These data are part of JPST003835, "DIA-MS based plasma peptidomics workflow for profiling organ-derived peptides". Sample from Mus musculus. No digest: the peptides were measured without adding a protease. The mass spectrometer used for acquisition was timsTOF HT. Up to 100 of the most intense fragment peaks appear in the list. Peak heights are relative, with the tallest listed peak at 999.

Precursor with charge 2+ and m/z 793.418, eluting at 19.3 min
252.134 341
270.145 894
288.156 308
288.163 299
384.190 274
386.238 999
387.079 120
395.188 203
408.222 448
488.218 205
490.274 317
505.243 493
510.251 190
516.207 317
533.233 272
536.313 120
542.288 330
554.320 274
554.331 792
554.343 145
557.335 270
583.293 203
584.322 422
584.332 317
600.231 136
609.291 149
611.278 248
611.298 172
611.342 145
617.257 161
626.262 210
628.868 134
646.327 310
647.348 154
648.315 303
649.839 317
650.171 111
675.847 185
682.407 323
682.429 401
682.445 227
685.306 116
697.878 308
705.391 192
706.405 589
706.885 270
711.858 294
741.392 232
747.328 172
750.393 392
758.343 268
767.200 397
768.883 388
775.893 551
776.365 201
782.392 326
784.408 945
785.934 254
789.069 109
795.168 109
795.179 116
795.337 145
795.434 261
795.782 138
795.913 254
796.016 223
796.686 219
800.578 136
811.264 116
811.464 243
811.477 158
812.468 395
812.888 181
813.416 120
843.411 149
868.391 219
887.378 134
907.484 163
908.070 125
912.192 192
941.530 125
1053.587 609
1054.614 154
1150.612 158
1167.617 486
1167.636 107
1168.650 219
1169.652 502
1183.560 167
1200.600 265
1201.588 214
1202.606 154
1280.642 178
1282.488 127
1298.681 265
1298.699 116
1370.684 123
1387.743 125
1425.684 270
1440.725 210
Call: SSLMNLEEKPAPAAK, probability 0.99
Modified residues: none
Chemical formula: C68H116N18O23S
Backbone bonds with an ion: 8 of 14
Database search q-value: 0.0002
Protein: Apolipoprotein A-II (Apoa2, P09813)
Species: Mus musculus
What each peak is:
- 270.145: b3-H2O+
- 288.156: b3+
- 386.238: y4+
- 408.222: int PAPAA
- 488.218: int MNLE
- 505.243: a5+
- 516.207: b5-NH3+
- 533.233: b5+
- 554.331: y6+
- 584.322: y11++
- 646.327: b6+
- 649.839: y12++
- 675.847: b13-H2O++
- 682.429: y7+
- 697.878: y13-NH3++
- 711.858: b14-NH3++
- 741.392: y14-NH3++
- 758.343: b7-NH3+
- 784.408: precursor-H2O++
- 811.464: y8+
- 887.378: b8-NH3+
- 1053.587: y10+
- 1150.612: y11-NH3+
- 1167.636: y11+
- 1183.560: b11-NH3+
- 1200.600: b11+
- 1280.642: b12-NH3+
- 1298.681: y12+